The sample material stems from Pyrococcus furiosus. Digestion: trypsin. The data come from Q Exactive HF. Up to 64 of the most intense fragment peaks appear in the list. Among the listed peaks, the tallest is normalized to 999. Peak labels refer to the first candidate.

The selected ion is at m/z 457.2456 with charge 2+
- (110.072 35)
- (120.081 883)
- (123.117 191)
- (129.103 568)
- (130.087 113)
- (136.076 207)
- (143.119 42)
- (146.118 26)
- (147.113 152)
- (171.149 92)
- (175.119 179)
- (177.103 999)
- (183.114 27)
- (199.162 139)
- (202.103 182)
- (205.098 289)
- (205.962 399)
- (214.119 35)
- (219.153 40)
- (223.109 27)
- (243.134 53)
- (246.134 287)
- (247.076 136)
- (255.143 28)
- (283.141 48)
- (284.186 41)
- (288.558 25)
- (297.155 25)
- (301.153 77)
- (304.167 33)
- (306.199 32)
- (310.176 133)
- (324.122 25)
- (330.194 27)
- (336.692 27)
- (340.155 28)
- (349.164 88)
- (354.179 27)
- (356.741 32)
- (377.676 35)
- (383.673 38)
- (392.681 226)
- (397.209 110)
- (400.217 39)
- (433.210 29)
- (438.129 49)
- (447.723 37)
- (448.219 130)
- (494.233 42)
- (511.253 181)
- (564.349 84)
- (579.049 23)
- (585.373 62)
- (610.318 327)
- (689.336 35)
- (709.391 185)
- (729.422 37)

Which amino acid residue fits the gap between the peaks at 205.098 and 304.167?
It works out to 99.069, which fits valine (V) (residue mass 99.068).

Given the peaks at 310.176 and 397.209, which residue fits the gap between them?
That is a gap of 87.033, so it matches serine (S) (residue mass 87.032).

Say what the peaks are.
a2 177.103, imm(F) 120.081, y1-H2O 129.103, y5 610.318, b2 205.098, imm(Y) 136.076, y6 709.391, y4 511.253, y1 147.113, y2 310.176, y1-NH3 130.087, y3 397.209, internal-VNS 301.153, internal-VNS-H2O 283.141, internal-VVNS 400.217, internal-VN 214.119, b3 304.167, y5-NH3++ 297.155

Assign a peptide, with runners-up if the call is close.
GFVVNSYK [99%]

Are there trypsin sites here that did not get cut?
Zero missed sites.

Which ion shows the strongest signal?
Peak at m/z 177.103, assigned a2: the first 2 residues (GF), charge 1+, minus CO.